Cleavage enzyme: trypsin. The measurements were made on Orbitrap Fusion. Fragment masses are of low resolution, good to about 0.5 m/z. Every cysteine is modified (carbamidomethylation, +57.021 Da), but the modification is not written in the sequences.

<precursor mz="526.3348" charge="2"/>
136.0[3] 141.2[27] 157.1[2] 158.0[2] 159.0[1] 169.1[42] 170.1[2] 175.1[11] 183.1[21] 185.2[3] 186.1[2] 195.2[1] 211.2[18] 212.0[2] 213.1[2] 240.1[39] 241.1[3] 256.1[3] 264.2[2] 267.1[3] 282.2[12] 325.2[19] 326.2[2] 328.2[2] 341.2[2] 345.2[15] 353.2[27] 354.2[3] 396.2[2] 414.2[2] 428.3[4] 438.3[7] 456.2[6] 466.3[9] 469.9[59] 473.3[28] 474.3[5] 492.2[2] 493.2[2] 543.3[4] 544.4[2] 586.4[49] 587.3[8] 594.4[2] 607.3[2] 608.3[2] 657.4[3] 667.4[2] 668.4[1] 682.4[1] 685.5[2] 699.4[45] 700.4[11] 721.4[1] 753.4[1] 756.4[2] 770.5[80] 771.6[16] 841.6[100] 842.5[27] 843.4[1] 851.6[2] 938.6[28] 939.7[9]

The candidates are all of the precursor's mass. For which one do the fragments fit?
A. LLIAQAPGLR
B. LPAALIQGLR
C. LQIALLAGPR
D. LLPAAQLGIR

B.

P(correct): 0.99
Assigned peaks: y1-NH3 at 158.0 | y1 at 175.1 | a2 at 183.1 | b2 at 211.2 | b3-H2O at 264.2 | b3 at 282.2 | a4 at 325.2 | y3 at 345.2 | b4 at 353.2 | b4 isotope at 354.2 | a5 at 438.3 | y4-NH3 at 456.2 | b5 at 466.3 | y9^2+ at 469.9 | y4 at 473.3 | y4 isotope at 474.3 | y5 at 586.4 | y5 isotope at 587.3 | y6 at 699.4 | y6 isotope at 700.4 | y7 at 770.5 | y7 isotope at 771.6 | y8 at 841.6 | y8 isotope at 842.5 | y9 at 938.6 | y9 isotope at 939.7